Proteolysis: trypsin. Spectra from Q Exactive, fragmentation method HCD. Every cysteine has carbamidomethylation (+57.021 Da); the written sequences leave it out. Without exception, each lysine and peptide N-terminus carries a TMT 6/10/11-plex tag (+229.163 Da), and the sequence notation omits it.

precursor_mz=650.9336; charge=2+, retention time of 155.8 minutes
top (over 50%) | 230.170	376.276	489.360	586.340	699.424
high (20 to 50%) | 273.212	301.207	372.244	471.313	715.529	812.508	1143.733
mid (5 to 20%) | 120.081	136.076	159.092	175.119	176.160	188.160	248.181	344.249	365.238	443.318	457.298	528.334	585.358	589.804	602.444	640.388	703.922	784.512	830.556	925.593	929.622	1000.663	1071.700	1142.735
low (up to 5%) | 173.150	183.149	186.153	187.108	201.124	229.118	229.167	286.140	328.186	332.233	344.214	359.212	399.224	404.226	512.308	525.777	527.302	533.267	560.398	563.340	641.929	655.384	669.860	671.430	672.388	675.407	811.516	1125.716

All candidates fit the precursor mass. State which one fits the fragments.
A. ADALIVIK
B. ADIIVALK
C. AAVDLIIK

C (AAVDLIIK). Matches (b and y ions) = 7 for A, 8 for B and 14 for C.

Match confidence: 0.99
Peaks accounted for: y1 (376.276), y2 (489.360), y3 (602.444), y4 (715.529), y5 (830.556), y6 (929.622), y7 (1000.663), b1 (301.207), b2 (372.244), b3 (471.313), b4 (586.340), b5 (699.424), b6 (812.508), b7 (925.593), a1 (273.212), a2 (344.249), a3 (443.318), a5 (671.430), a6 (784.512), precursor-H2O^2+ (641.929), int(DL-CO) (201.124), int(DL) (229.118), int(AVD) (286.140), int(VDL) (328.186), int(AVDL) (399.224), tag ion (230.170)